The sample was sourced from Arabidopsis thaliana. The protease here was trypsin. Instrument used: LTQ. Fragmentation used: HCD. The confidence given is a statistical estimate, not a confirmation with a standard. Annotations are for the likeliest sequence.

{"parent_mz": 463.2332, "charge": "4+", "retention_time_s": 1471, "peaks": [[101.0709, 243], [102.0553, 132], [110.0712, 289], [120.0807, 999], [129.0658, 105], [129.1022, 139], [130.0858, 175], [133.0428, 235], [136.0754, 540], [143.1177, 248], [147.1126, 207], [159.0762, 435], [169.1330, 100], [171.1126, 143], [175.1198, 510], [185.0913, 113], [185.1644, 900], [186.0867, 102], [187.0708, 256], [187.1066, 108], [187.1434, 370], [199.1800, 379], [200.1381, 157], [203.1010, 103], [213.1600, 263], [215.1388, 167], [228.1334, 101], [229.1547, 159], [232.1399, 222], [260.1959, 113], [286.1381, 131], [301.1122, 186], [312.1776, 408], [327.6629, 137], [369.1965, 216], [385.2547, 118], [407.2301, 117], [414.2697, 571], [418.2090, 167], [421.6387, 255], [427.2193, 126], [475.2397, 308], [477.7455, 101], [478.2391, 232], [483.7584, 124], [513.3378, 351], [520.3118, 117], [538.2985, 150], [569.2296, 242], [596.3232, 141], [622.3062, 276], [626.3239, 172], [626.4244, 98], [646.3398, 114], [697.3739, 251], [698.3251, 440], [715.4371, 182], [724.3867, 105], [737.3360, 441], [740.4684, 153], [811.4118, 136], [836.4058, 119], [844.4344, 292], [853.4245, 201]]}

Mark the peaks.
{"y1": 175.12, "y2": 232.14, "y3": 369.20, "y5": 596.32, "y6": 724.39, "y7": 853.42, "y7^2+": 427.22, "y8^2+": 483.76, "b5": 569.23, "y7-NH3": 836.41, "y7-H2O^2+": 418.21, "y8-NH3^2+": 475.24, "immonium Q": 101.07, "immonium E": 102.06, "immonium H": 110.07}

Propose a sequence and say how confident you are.
SSHQELTTIEQNIHGR
Confidence in the match: near certain, 99%

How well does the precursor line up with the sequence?
The deviation from the calculated m/z of 463.2342 is -2.2 ppm.

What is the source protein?
Polypyrimidine tract-binding protein homolog 3 (At1g43190, Q6ICX4), residues 78 to 93 (shared; other genes: 4).

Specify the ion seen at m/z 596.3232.
Peak at m/z 596.3232, assigned y5: the last 5 residues (NIHGR), charge 1+.